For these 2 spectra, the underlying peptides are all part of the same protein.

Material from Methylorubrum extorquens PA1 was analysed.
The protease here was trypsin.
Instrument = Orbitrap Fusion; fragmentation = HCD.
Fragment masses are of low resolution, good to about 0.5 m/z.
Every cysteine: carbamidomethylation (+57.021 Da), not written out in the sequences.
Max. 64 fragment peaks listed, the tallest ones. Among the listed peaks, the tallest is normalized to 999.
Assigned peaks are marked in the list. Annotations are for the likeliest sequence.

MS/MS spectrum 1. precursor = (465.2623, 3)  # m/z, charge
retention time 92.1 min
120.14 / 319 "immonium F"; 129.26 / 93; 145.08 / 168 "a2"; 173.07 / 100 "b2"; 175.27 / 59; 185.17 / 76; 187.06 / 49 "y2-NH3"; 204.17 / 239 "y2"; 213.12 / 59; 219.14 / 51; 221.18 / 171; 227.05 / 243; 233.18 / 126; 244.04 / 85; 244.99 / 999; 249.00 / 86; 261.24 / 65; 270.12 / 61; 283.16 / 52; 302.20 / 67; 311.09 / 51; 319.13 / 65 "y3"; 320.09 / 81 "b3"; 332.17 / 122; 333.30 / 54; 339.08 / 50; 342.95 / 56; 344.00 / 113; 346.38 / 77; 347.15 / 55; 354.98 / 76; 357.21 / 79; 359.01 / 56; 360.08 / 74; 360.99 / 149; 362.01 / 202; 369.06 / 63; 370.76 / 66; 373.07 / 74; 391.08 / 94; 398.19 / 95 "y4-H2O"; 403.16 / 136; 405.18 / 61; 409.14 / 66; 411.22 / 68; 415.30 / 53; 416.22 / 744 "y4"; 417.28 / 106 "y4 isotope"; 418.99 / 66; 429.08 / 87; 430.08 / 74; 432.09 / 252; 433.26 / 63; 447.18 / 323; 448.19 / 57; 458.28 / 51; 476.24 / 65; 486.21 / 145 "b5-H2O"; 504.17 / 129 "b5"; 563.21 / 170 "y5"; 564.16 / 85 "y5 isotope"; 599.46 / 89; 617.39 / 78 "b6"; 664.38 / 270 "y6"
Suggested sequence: TAFIALITFPDGK (prob. 0.99)

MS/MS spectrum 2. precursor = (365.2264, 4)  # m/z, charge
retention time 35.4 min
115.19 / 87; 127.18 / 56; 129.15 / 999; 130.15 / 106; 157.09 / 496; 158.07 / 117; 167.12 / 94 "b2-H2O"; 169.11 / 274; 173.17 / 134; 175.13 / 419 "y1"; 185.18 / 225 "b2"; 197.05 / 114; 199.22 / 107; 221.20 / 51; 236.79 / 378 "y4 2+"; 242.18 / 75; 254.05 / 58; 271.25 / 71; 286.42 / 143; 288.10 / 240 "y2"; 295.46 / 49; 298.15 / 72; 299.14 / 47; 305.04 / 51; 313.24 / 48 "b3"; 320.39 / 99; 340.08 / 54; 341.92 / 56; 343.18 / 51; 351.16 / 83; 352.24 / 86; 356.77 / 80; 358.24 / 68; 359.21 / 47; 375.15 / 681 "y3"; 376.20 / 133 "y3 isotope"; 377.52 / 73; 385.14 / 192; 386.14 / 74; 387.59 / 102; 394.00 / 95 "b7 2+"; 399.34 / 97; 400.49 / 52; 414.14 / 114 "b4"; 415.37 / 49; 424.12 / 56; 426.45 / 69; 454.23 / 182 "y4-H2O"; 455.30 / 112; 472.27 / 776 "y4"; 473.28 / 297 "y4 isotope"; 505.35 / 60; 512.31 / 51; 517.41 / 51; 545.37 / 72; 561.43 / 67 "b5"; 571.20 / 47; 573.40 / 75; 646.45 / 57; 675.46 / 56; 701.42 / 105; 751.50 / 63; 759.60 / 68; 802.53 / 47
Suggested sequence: ALKTFKPVTPSLR (prob. 0.99)

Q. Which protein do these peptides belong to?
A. Large ribosomal subunit protein uL2 (rplB, A9W4Q4).

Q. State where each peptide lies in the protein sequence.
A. ALKTFKPVTPSLR (2-14), TAFIALITFPDGK (89-101).

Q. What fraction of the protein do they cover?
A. In residues: 26 of 278, or 9%.